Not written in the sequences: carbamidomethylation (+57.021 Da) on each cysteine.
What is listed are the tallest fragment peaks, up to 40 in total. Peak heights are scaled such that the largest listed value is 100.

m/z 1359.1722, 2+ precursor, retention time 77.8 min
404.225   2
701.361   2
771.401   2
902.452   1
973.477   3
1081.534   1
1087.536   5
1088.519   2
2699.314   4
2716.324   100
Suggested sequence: ENPIVFAMANPNPEIDYNLAVQTR at M+1 (prob. 35%); ENPIVFAMANPNPEIDYNLAVETR (prob. 20%)
Different peptides fit this precursor.
Measured neutral mass: 2716.330 Da (M+1 peak)
Interpreted peaks for the first candidate: 404.225 y3+ | 701.361 y12-NH3++ | 771.401 b7+ | 902.452 b8+ | 973.477 b9+ | 1087.536 b10+ | 2716.324 parent+

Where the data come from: The sample was prepared from Flavobacterium johnsoniae. Outer membrane or OMV proteins digested by FASP with trypsin; nanoLC (C18 Aurora 25 cm, 60 min gradient) on timsTOF Pro with DDA-PASEF. The sample: medium: CYE medium. enzyme=trypsin. What were the spectra measured on? timsTOF Pro.